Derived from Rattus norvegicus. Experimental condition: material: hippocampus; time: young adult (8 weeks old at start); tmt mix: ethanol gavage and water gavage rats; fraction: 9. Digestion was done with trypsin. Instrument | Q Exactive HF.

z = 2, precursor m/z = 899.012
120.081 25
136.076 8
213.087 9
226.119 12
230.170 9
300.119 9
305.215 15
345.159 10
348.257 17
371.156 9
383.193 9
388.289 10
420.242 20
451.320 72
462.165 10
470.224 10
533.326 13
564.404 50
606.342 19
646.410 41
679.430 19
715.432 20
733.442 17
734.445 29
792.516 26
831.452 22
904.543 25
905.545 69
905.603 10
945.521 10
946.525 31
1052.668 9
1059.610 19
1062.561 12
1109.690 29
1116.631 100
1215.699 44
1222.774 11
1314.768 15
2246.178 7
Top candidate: TEC[Carbamidomethyl]ALLGFLLDLK[TMTpro] - leaning / TEC[Carbamidomethyl]ALLGFILDLK[TMTpro] - doubtful
These differ only by I and L, which have the same mass.
Neutral mass: 1796.009 Da
Matched peaks, assuming the first: 451.32 [y1]; 564.40 [y2]; 679.43 [y3]; 792.52 [y4]; 905.60 [y5]; 1052.67 [y6]; 1109.69 [y7]; 1222.77 [y8]; 462.17 [b4]; 213.09 [b2-18]; 345.16 [internal C[Carbamidomethyl]AL]; 120.08 [imm F]; 305.22 [cleaved tag]